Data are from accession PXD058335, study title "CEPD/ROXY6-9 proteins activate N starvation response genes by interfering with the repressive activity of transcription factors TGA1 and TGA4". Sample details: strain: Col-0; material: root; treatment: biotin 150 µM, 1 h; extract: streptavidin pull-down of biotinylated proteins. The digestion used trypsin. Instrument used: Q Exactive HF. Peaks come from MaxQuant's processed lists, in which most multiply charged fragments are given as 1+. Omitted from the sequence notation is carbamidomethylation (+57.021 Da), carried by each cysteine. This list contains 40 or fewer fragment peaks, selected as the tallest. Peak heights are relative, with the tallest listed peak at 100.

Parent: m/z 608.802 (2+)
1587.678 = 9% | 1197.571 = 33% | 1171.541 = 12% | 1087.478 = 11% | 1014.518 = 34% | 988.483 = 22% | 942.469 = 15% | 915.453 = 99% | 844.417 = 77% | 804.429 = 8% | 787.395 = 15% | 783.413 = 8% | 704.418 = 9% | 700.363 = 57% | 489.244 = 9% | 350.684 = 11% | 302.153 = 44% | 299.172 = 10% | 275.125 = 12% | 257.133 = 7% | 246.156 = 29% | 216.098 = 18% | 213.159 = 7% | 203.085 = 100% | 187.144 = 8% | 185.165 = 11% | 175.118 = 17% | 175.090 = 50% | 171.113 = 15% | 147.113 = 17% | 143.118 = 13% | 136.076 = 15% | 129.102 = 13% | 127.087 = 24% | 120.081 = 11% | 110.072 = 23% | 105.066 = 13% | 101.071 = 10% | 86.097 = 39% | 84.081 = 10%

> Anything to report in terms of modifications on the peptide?
No reportable modification.

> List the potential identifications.
AMVAGSPLEDAR
Conf.: 0.99
Lower-ranked matches: none close

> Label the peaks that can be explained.
203.085,b2
915.453,y9
844.417,y8
700.363,y6
175.090,a2
302.153,b3
86.097,L/I immonium
1014.518,y10
246.156,y2
216.098,internal-AGS
175.118,y1
787.395,y7
171.113,internal-VA
143.118,internal-VA-CO
350.684,y6++

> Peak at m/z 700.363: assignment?
m/z 700.363 is assigned as y6, that is, the last 6 residues (PLEDAR), charge 1+.